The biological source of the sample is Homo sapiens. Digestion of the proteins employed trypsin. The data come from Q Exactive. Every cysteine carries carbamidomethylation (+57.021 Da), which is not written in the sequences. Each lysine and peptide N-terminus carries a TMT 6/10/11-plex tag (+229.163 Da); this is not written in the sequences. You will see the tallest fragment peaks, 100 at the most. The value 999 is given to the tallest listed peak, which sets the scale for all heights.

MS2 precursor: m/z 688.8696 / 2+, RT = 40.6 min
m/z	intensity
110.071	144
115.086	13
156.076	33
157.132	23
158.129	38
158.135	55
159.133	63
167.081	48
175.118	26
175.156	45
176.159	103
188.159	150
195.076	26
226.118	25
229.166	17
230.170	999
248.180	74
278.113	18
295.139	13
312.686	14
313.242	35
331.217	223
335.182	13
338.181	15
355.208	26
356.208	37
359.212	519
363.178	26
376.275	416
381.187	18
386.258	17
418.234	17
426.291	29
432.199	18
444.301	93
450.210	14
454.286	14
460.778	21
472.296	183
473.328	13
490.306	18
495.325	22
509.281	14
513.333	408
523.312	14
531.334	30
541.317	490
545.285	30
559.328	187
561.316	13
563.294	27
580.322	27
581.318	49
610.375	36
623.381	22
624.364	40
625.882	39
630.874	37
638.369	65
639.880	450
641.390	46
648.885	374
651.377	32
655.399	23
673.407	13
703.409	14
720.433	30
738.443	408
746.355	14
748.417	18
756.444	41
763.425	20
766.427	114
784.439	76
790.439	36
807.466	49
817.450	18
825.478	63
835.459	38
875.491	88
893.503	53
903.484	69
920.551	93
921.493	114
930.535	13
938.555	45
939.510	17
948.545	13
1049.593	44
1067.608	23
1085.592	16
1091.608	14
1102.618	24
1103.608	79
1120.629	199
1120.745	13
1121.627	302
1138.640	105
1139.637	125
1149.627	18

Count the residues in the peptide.
It contains 7 residues.

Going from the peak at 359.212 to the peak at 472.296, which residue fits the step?
Difference 113.084, in line with leucine or isoleucine (L/I) (residue mass 113.084).

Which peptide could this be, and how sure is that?
ELS(ph)PQHK
P(correct): 0.99

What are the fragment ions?
y1	376.275
y2	513.333
y3	641.390
y4	738.443
b1	359.212
b2	472.296
y2-H2O	495.325
y3-H2O	623.381
y3-NH3	624.364
y4-H2O	720.433
y5-H3PO4	807.466
y6-H3PO4	920.551
y6-H3PO4++	460.778
b2-H2O	454.286
b3-H3PO4	541.317
b4-H3PO4	638.369
b5-H3PO4	766.427
b6-H3PO4	903.484
a1	331.217
a2	444.301
p-H3PO4++	639.880
int. PQ	226.118
int. PQH	363.178
immonium H	110.071
intact tag	230.170

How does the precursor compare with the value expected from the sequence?
The calculated value is m/z 688.8706, and the resulting error is -1.5 ppm.

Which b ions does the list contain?
b1 and b2.